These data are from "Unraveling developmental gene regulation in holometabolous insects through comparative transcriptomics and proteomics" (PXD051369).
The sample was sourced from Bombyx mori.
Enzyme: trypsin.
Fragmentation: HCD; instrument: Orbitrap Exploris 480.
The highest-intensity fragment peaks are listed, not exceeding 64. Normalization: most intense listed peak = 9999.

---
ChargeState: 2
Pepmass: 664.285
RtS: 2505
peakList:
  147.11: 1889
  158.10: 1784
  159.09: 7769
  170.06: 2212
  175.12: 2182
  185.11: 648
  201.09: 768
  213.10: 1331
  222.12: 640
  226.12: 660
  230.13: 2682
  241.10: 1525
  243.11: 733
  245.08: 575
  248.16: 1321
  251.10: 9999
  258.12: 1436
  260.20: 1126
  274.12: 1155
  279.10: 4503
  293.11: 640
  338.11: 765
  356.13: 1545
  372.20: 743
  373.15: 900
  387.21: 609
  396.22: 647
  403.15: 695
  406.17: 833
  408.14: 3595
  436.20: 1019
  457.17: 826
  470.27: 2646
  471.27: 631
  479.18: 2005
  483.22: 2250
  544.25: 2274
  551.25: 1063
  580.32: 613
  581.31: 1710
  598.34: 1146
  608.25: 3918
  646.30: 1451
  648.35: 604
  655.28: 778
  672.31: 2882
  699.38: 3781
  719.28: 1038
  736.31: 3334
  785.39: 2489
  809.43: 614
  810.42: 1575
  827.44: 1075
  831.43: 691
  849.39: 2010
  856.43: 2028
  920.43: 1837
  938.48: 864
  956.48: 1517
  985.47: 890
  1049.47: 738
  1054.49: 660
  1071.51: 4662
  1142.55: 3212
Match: DYEALQGDM(ox)NR
Confidence in the match: confident
Modified residues: oxidation on M9
Share of listed intensity explained: 42%
Bonds covered: 7 of 10
From protein: Kinesin-like protein (100144600, A1E129)
Location: 470-480
Matched peaks: y1 at 175.12; a2 at 251.10; b2 at 279.10; y3-CH4SO at 372.20; b3 at 408.14; y3 at 436.20; b4 at 479.18; y5-CH4SO at 544.25; y5 at 608.25; precursor-H2O²⁺ at 655.28; y6-CH4SO at 672.31; y6-NH3 at 719.28; y6 at 736.31; y7-CH4SO at 785.39; y7 at 849.39; y8-CH4SO at 856.43; y8 at 920.43; y9-CH4SO at 985.47; y9 at 1049.47